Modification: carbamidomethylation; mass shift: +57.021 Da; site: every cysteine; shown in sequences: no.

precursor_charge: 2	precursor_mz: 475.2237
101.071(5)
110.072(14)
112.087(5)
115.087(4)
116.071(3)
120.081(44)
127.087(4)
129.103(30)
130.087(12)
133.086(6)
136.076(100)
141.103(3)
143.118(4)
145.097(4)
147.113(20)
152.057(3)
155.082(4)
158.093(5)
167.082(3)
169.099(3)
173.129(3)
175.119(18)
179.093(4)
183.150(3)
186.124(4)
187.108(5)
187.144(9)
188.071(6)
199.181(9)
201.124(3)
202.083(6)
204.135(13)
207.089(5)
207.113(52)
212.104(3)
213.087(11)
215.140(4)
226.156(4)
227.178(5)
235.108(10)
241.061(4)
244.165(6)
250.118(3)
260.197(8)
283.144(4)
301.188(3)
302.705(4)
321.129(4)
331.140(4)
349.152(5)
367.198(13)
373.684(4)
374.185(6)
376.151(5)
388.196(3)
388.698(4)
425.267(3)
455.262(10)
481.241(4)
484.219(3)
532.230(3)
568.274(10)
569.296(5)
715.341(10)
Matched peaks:
147.113 → y1
204.135 → y2
367.198 → y3
481.241 → y4
568.274 → y5
715.341 → y6
235.108 → b2
129.103 → y1-H2O
130.087 → y1-NH3
186.124 → y2-H2O
187.108 → y2-NH3
207.113 → a2
202.083 → internal-SN
331.140 → internal-FSN-H2O
349.152 → internal-FSN
120.081 → imm. F
136.076 → imm. Y
Assignment: AYFSNYGK - very high, 99%
PTMs: none; Formula: C45H60N10O13; Bond coverage: 6 of 7; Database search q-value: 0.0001; Taxon: Neurospora crassa; Precursor neutral mass: 948.433 Da; Residues the ladder does not order: A1-Y2

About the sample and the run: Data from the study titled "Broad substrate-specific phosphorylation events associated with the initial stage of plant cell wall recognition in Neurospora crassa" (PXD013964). The sample analysed here came from Neurospora crassa. Protease for the digest: trypsin. The instrument in this experiment was Q Exactive.